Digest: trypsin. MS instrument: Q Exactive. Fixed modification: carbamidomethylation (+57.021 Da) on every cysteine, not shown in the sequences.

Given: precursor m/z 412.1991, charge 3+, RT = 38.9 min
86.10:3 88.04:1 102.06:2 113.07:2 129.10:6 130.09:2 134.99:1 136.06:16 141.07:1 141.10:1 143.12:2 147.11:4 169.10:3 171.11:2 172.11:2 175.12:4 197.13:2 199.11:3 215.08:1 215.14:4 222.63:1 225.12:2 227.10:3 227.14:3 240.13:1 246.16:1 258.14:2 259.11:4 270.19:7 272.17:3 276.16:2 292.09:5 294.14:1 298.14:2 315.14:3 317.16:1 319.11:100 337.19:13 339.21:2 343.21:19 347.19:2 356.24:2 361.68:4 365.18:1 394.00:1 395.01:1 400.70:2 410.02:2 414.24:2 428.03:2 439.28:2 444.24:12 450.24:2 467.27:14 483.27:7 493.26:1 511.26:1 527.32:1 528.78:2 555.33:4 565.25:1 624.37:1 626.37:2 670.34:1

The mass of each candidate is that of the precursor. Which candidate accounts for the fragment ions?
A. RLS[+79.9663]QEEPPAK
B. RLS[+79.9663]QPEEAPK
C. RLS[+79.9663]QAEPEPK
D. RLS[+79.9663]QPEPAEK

D
Series b and y, matched ions: 4 for A, 6 for B, 4 for C and 8 for D.

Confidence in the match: 99%
Identified fragments: 86.10 -> imm L/I, 102.06 -> imm E, 129.10 -> y1-H2O, 130.09 -> y1-NH3, 147.11 -> y1, 222.63 -> y4 2+, 258.14 -> y2-H2O, 270.19 -> b2, 276.16 -> y2, 339.21 -> b3-H3PO4, 347.19 -> y3, 444.24 -> y4, 467.27 -> b4-H3PO4, 565.25 -> b4, 670.34 -> y6